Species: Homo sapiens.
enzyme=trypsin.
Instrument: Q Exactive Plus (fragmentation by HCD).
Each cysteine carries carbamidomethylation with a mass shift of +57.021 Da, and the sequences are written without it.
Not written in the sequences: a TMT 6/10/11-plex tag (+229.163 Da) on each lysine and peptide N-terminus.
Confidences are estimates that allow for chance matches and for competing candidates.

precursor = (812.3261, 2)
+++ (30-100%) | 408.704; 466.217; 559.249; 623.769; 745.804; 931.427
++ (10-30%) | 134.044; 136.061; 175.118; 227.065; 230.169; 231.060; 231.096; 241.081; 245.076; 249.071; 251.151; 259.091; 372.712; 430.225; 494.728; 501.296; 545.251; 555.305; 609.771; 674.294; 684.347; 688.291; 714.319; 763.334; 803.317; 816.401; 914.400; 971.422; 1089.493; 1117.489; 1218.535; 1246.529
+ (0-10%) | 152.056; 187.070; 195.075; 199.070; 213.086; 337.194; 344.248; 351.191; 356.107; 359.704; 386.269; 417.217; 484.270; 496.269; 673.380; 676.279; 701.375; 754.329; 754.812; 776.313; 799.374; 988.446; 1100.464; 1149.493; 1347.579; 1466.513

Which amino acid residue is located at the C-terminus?
Aspartate (D)

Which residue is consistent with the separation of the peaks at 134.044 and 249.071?
Spacing 115.027 -> aspartate (D), residue mass 115.027.

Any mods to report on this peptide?
No modifications to list.

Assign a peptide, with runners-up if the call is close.
RDAEDDGEEEDD (99%)

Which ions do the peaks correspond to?
b6++ 466.217, b8++ 559.249, b6 931.427, b9++ 623.769, b11++ 745.804, b5 816.401, b8 1117.489, y2 249.071, a8 1089.493, b10++ 688.291, y1 134.044, int(EE-H2O) 241.081, b2 501.296, b7++ 494.728, a9 1218.535, int(EE) 259.091, b6-NH3 914.400, int(ED-H2O) 227.065, precursor-H2O++ 803.317, b7-NH3 971.422, int(ED) 245.076, b3-NH3 555.305, intact tag 230.169, y2-H2O 231.060, b4-NH3 684.347, int(EE-CO) 231.096, b9 1246.529, b4 701.375, b7 988.446, b5-NH3 799.374, b2-NH3 484.270, b1 386.269, int(DA) 187.070, b8-NH3 1100.464, a4 673.380

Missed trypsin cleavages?
Yes, 1: after R1.

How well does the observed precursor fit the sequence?
Theoretical m/z = 812.3264, thus error = -0.4 ppm.